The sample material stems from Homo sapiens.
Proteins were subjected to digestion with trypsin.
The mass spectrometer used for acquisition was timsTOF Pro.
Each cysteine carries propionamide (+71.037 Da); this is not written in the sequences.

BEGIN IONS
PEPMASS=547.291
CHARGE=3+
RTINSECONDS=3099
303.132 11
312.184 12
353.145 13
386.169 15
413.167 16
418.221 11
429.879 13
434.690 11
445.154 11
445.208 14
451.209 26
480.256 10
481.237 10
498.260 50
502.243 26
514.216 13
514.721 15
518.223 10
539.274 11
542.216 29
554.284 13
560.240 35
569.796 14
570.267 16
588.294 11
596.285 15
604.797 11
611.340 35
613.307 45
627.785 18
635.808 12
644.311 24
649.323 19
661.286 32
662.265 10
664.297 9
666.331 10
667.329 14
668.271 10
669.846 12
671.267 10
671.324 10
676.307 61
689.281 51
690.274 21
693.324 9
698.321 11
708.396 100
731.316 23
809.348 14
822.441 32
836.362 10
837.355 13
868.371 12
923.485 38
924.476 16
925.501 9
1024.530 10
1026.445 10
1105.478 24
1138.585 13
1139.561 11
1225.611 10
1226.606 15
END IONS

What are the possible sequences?
STIISNTTNPIWHR (prob. 99%)

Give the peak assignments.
{"y3 +WHR": 498.260, "y4 +I": 611.340, "y5 +P": 708.396, "y6 +N": 822.441, "y7 +T": 923.485, "y8 +T": 1024.530, "y9 +N": 1138.585, "y9++": 569.796, "y10 +S": 1225.611, "y10++": 613.307, "y11++ +I": 669.846, "y3-NH3": 481.237, "y10-NH3++": 604.797, "internal SNT": 303.132}

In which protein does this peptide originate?
E3 ubiquitin-protein ligase HECW2 (HECW2, Q9P2P5), residues 233 to 246.

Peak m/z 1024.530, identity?
m/z 1024.530, ion y8, the last 8 residues (TTNPIWHR), charge 1+.

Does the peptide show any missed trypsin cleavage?
Zero.